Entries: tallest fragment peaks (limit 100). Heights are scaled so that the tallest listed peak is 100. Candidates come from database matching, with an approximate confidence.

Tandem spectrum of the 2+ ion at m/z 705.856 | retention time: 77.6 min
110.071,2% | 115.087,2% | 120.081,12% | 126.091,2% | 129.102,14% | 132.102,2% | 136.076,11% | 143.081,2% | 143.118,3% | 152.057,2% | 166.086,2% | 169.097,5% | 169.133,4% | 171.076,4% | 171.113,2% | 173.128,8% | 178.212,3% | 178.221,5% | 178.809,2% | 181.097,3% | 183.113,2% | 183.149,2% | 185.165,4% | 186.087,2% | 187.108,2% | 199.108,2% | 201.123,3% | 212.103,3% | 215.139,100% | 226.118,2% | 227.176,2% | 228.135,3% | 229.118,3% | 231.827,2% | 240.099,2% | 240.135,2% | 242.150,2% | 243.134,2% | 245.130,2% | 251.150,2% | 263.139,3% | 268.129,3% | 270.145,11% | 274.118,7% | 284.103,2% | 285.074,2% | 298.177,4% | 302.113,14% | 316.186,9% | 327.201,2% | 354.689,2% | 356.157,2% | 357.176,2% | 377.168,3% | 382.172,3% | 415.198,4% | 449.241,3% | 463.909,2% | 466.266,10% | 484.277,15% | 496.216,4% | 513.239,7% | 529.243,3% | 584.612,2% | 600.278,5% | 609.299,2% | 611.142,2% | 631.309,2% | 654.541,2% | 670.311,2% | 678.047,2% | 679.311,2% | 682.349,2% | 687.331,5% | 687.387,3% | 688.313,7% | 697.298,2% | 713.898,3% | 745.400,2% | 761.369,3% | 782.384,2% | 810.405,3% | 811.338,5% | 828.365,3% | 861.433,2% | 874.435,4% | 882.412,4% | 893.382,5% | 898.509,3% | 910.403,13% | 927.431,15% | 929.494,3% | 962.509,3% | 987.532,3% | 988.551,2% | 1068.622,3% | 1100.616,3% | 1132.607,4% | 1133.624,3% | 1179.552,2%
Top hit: DWLNANNVPATPV (99%)
Calculated monoisotopic mass: 1409.6939 Da; Cleavages seen: 8 of 12; Protein match: Carbamoyl-phosphate synthase [ammonia], mitochondrial (CPS1, P31327); Residues: 1396-1408; Protein's organism: Homo sapiens; Stretches of unproven order: D1-W2, P9-A10, P12-V13
Peaks accounted for: PA internal 169.097, TP-CO internal 171.113, TP-H2O internal 181.097, NA internal 186.087, TP internal 199.108, y2 215.139, LN internal 228.135, PAT internal 270.145, a2 274.118, b2-H2O 284.103, y3-H2O 298.177, b2 302.113, y3 316.186, b3 415.198, y5-H2O 466.266, y5 484.277, b4 529.243, b5 600.278, b6-NH3 697.298, b7-NH3 811.338, b7 828.365, b8-NH3 910.403, b8 927.431, b11-NH3 1179.552

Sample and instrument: Origin (species): Homo sapiens. Experimental condition: extract: HLA-I bound peptides (immunoprecipitation). The peptides were measured without protease digestion. MS instrument: Orbitrap Fusion Lumos | fragmentation: HCD.